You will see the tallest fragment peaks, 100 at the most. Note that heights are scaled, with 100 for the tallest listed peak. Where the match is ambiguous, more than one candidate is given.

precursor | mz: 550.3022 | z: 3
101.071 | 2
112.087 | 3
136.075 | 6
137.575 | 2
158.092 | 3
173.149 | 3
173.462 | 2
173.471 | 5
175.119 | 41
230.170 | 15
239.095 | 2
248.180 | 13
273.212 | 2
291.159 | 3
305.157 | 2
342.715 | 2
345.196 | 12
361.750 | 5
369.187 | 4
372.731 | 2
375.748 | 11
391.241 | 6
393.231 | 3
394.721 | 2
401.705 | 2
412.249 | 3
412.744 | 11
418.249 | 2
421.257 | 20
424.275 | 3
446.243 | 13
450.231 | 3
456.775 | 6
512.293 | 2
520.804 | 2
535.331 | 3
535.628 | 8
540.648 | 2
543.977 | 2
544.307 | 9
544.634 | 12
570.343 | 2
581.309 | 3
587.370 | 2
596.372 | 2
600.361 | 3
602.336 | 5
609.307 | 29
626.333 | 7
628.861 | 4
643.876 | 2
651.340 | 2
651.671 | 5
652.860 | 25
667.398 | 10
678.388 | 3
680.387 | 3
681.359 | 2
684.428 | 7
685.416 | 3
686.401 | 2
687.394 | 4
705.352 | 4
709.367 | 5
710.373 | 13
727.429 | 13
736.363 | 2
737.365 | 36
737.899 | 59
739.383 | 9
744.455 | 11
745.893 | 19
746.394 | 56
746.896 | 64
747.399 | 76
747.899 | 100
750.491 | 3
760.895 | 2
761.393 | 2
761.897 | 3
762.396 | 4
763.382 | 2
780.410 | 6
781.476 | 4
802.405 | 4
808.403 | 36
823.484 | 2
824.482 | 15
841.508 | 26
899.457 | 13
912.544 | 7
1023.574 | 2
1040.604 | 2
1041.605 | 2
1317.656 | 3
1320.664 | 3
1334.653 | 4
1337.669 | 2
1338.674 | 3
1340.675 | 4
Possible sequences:
#1 (tmt)-DTYQAPPK(tmt)DR - high
PTMs: a TMT 6/10/11-plex tag on the N-terminus and a TMT 6/10/11-plex tag on K8; Calculated monoisotopic mass: 1647.8986 Da; Precursor error: -8.4 ppm; Intensity explained: 46%; Backbone bonds with an ion: 8 of 9; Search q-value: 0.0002; From protein: Aconitate hydratase, mitochondrial (CTHT_0048840, G0SB45); Protein positions: 526-535; Order taken from the database: P7-K8
Fragment assignments: {"Imm-Q": 101.071, "Imm-R-NH3": 112.087, "Imm-Y": 136.075, "y1-NH3": 158.092, "y1": 175.119, "intact tag": 230.170, "b1": 345.196, "y4 2+": 372.731, "y5-H2O 2+": 412.249, "y5-NH3 2+": 412.744, "a2": 418.249, "y5 2+": 421.257, "b2": 446.243, "y6 2+": 456.775, "y7-NH3 2+": 512.293, "y7 2+": 520.804, "prec-H2O 3+": 544.307, "prec-NH3 3+": 544.634, "int PK(tmt)D": 570.343, "a3": 581.309, "y8 2+": 602.336, "b3": 609.307, "y9 2+": 652.860, "int PPK(tmt)D": 667.398, "b8 2+": 680.387, "a4": 709.367, "y4-NH3": 727.429, "b4": 737.365, "b9 2+": 737.899, "y4": 744.455, "a5": 780.410, "b5": 808.403, "y5-NH3": 824.482, "y5": 841.508, "y6": 912.544, "y7-NH3": 1023.574, "y7": 1040.604, "y7 13C": 1041.605}

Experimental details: The sample originates from Thermochaetoides thermophila. Sample conditions: strain: CGMCC 3.17990; material: mycelium; medium: CCM medium; time: 3 days growth; temperature: 30, 50 and 55 °C mixed in one TMT set; fraction: 14. Proteolysis: trypsin. Run on Q Exactive Plus, fragmented with HCD.